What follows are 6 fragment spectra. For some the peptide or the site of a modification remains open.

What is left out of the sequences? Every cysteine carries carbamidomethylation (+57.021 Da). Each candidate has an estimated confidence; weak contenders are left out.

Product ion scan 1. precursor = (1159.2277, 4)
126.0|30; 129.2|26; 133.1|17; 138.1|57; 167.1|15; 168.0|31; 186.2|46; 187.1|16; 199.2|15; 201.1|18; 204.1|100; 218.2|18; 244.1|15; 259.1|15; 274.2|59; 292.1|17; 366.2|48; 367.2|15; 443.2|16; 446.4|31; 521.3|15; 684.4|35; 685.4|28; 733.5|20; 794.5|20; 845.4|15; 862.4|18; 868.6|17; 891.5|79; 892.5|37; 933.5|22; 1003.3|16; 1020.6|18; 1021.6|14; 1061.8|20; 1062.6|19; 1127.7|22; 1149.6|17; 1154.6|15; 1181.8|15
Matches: no confident match

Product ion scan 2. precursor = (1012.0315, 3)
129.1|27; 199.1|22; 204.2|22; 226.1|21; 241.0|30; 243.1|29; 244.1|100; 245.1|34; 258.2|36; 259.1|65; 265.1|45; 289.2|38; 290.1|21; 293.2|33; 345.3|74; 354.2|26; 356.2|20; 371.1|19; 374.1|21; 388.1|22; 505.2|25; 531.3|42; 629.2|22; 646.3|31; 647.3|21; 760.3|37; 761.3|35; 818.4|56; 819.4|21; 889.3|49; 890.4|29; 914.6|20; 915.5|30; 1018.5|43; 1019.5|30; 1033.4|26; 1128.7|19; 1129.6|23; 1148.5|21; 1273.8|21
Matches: no reliable match

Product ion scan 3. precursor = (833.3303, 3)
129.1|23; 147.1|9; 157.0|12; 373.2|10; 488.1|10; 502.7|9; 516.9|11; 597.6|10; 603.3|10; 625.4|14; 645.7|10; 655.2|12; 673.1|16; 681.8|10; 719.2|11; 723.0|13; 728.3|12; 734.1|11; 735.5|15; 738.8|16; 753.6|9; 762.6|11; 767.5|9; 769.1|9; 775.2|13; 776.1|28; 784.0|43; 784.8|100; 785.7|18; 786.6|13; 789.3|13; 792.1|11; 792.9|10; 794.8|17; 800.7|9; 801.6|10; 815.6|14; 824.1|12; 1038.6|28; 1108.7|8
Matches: unknown

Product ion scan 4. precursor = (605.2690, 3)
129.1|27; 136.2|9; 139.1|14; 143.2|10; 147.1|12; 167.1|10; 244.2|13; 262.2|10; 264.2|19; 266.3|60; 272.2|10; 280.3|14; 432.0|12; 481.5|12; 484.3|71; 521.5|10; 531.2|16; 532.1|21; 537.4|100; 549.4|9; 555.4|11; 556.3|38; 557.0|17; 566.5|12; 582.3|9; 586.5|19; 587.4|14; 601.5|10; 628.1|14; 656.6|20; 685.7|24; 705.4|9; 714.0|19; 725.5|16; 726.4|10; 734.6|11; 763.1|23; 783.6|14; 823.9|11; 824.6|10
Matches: unassigned

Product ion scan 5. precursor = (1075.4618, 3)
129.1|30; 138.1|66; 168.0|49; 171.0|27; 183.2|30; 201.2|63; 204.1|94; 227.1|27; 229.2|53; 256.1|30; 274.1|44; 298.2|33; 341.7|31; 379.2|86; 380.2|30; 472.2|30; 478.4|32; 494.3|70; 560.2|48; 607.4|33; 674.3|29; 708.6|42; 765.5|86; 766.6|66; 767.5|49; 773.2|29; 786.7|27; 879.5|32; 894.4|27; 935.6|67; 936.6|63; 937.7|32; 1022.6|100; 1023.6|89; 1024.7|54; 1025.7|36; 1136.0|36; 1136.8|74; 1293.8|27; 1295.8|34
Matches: none found

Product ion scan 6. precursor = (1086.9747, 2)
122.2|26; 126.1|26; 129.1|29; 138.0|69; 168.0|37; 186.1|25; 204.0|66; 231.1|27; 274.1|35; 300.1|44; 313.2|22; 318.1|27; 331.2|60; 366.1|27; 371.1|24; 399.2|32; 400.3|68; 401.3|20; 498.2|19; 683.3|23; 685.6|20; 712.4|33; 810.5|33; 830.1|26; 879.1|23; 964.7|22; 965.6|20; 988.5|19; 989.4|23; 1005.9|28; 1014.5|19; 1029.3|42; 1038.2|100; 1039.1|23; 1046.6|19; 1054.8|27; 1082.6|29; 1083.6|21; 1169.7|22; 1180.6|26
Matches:
- TESVTSGPM(+15.99)SPEGSPSKS(+79.97)PSK: fairly high
Theoretical neutral mass: 2171.9294 Da; Precursor mass error: +2.5 ppm; Intensity explained: 48%; Bond coverage: 7 of 20
Explained peaks: {"331.2": "y3", "498.2": "y4", "810.5": "y7", "1180.6": "y11", "879.1": "y17++", "231.1": "b2", "318.1": "b3", "129.1": "y1-H2O", "313.2": "y3-H2O", "400.3": "y4-H3PO4", "712.4": "y7-H3PO4", "1082.6": "y11-H3PO4", "1169.7": "y12-H3PO4", "300.1": "b3-H2O", "399.2": "b4-H2O", "1038.2": "precursor-H3PO4++", "401.3": "y4-H3PO4 M+1"}

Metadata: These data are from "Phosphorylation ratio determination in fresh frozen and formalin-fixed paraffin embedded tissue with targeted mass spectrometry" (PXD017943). organism=Homo sapiens. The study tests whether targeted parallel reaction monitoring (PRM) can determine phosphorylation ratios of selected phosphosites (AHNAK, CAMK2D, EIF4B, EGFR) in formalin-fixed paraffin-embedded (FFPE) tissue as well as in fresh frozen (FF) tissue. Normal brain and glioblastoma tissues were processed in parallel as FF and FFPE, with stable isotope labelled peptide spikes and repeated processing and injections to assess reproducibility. Instrument for these spectra: Orbitrap Fusion Lumos. Fragments were measured at unit resolution, so match them within 0.5 m/z.